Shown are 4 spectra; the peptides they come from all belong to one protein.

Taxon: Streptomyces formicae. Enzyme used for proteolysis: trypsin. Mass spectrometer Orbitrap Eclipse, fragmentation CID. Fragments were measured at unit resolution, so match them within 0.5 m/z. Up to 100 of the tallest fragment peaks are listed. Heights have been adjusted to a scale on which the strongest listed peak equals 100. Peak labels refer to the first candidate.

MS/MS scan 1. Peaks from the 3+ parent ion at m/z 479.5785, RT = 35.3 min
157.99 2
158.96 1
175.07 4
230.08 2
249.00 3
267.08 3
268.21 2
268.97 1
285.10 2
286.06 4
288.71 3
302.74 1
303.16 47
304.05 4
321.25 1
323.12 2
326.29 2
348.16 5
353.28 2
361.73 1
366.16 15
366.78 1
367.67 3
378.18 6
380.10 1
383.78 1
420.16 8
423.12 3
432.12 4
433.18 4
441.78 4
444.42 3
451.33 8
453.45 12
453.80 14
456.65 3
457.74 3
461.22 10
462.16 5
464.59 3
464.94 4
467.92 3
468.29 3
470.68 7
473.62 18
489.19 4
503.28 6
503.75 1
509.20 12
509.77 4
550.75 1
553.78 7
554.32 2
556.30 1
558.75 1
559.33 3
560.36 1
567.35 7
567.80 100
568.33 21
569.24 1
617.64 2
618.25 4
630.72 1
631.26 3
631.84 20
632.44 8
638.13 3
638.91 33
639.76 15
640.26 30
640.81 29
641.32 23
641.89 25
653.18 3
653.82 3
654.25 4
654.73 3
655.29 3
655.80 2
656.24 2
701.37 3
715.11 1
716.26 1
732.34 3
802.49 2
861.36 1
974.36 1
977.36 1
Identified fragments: 175.07 -> y1, 303.16 -> y2, 432.12 -> y3, 618.25 -> y4, 732.34 -> y5, 509.20 -> y7^2, 420.16 -> b1, 503.28 -> b5^2, 567.80 -> b6^2, 631.84 -> b7^2, 473.62 -> precursor-18^3
Interpretation: (+304.21)-DRENWEQR (very strong)

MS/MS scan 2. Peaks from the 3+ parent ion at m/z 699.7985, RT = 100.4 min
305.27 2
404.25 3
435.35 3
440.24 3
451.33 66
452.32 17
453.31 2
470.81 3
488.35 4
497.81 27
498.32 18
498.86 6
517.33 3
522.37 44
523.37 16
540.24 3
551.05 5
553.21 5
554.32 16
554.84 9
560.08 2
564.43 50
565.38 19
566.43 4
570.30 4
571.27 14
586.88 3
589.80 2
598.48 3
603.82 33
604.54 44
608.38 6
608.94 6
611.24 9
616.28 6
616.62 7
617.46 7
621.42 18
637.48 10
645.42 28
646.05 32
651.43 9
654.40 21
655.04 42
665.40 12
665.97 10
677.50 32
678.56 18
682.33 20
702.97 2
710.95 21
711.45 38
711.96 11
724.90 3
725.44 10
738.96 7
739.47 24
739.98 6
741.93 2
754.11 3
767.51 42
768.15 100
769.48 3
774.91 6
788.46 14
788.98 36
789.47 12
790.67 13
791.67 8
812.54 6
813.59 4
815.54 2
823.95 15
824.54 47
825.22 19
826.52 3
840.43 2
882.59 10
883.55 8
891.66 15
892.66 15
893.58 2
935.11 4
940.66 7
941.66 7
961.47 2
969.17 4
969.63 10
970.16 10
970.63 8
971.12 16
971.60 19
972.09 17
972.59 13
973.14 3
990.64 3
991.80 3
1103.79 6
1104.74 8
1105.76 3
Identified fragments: 451.33 -> y1, 564.43 -> y2, 677.50 -> y3, 790.67 -> y4, 891.66 -> y5, 990.64 -> y6, 1103.79 -> y7, 497.81 -> b4^2, 554.32 -> b5^2, 603.82 -> b6^2, 654.40 -> b7^2, 711.45 -> b8^2, 767.51 -> b9^2, 824.54 -> b10^2, 645.42 -> y9^2 or b7-18^2, 452.32 -> y1 M+1, 565.38 -> y2 M+1, 678.56 -> y3 M+1, 791.67 -> y4 M+1
Interpretation: (+304.21)-K(+304.21)AADLVTLLLK(+304.21) (very strong)

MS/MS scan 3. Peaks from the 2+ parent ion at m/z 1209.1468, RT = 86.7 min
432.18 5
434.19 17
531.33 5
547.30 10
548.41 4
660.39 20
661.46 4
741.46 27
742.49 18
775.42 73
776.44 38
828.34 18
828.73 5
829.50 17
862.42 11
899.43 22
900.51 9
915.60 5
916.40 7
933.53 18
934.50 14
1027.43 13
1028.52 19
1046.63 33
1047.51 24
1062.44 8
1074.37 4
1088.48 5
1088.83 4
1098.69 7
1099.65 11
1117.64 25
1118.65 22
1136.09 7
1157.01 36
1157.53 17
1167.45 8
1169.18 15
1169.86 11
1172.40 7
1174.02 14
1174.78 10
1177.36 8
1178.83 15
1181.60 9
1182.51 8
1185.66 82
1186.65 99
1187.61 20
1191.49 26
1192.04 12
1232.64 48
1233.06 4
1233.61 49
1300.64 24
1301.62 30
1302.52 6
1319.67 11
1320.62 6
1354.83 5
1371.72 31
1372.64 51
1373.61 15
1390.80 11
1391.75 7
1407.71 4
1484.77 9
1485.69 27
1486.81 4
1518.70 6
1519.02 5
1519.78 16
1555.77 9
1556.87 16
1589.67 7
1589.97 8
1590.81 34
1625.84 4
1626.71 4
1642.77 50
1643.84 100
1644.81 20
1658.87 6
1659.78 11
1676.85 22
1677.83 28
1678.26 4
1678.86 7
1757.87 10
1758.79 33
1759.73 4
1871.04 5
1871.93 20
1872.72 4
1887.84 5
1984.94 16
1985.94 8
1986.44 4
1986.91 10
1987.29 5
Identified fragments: 432.18 -> y3, 531.33 -> y4, 741.46 -> y6, 828.34 -> y7, 899.43 -> y8, 1027.43 -> y9, 1098.69 -> y10, 1185.66 -> y11, 1300.64 -> y12, 1371.72 -> y13, 1484.77 -> y14, 1555.77 -> y15, 1642.77 -> y16, 1757.87 -> y17, 1871.04 -> y18, 434.19 -> b1, 547.30 -> b2, 660.39 -> b3, 775.42 -> b4, 862.42 -> b5, 933.53 -> b6, 1046.63 -> b7, 1117.64 -> b8, 1232.64 -> b9, 1319.67 -> b10, 1390.80 -> b11, 1518.70 -> b12, 1589.97 -> b13, 1676.85 -> b14, 1625.84 -> y16-17, 915.60 -> b6-18, 1028.52 -> b7-18, 1099.65 -> b8-18, 1301.62 -> b10-18, 1372.64 -> b11-18, 1658.87 -> b14-18, 1659.78 -> b14-17, 548.41 -> b2 M+1, 661.46 -> b3 M+1, 776.44 -> b4 M+1, 900.51 -> y8 M+1, 1047.51 -> b7 M+1, 1118.65 -> b8 M+1, 1302.52 -> b10-18 M+1, 1320.62 -> b10 M+1, 1373.61 -> b11-18 M+1, 1391.75 -> b11 M+1, 1626.71 -> y16-17 M+1, 1677.83 -> b14 M+1
Interpretation: (+304.21)-ELLDSALADSAQASPLVQER (very strong)

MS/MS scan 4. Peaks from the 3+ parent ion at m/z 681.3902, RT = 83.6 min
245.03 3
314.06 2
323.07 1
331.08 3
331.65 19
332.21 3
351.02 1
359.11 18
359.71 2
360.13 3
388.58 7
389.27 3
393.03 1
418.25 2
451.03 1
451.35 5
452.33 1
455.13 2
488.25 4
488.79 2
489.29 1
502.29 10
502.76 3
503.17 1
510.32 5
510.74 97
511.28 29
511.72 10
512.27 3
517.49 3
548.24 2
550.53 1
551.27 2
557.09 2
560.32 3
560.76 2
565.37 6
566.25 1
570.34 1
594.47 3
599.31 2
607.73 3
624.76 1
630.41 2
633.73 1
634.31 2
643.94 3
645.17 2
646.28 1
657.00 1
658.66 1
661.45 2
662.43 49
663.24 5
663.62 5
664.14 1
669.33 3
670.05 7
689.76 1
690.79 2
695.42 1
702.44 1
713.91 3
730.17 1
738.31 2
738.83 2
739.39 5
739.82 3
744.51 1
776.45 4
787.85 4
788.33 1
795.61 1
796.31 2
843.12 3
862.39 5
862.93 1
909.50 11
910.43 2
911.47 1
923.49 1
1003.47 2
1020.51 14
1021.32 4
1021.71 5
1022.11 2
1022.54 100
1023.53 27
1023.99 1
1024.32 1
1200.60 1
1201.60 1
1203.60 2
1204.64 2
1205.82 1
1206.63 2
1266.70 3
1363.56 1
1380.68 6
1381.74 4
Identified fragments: 451.35 -> y1, 565.37 -> y2, 662.43 -> y3, 331.65 -> y3^2, 1020.51 -> y6, 510.74 -> y6^2, 517.49 -> b2, 909.50 -> b5, 1022.54 -> b6, 560.32 -> b7^2, 1266.70 -> b8, 1380.68 -> b9, 739.39 -> b10^2, 551.27 -> b7-18^2, 452.33 -> y1 M+1, 566.25 -> y2 M+1, 663.24 -> y3 M+1, 910.43 -> b5 M+1, 1021.32 -> y6 M+1, 1023.53 -> b6 M+1, 1381.74 -> b9 M+1
Interpretation: (+304.21)-LVNYDIPFNPNK(+304.21) (very strong)

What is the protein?
Helicase-like (KY5_6034, A0A291QHH6).

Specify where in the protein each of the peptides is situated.
KAADLVTLLLK (422-432), LVNYDIPFNPNK (627-638), ELLDSALADSAQASPLVQER (933-952), DRENWEQR (1032-1039).

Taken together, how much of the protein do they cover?
5% coverage, from 51 of 1081 residues.